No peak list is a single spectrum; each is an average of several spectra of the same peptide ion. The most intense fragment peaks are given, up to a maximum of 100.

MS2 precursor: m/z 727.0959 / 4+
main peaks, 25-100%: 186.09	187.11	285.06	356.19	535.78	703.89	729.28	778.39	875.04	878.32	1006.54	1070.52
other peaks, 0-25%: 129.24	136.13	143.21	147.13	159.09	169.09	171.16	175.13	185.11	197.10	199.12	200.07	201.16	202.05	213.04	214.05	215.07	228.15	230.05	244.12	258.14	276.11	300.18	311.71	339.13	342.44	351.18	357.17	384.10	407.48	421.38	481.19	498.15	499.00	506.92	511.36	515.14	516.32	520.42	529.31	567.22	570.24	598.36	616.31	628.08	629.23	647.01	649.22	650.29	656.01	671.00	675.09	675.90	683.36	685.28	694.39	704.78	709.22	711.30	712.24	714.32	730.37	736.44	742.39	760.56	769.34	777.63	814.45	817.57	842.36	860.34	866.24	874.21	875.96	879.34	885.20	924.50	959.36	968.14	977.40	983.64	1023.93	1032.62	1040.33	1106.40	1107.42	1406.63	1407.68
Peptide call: TM[Oxidation]HETIIESVDNLGGSVEVTKEDEEK (0.99)
Mods: oxidation on M2 | Theoretical neutral mass: 2904.3546 Da | Intensity explained: 30% | Cleavages seen: 15 of 25 | Residues the ladder does not order: T1-E4, T5-I6, G14-V17, T20-K21, E22-E24
Peak annotations: 147.13: y1; 258.14: y2-H2O or b4^2+; 276.11: y2; 515.14: b4; 649.22: y5; 703.89: y13^2+; 711.30: b6-H2O; 729.28: b6; 730.37: b6 isotope; 760.56: y14^2+; 817.57: y15^2+; 842.36: b7; 860.34: y7-H2O; 875.04: y16^2+; 878.32: y7; 879.34: y7 isotope; 924.50: y17^2+; 968.14: y18^2+; 977.40: y8; 1032.62: y19^2+; 1106.40: y9; 1107.42: y9 isotope; 1406.63: y13; 1407.68: y13 isotope

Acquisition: The sample was taken from Zea mays. The data were collected using HCD fragmentation. MS2 resolution: low (0.5 m/z tolerance).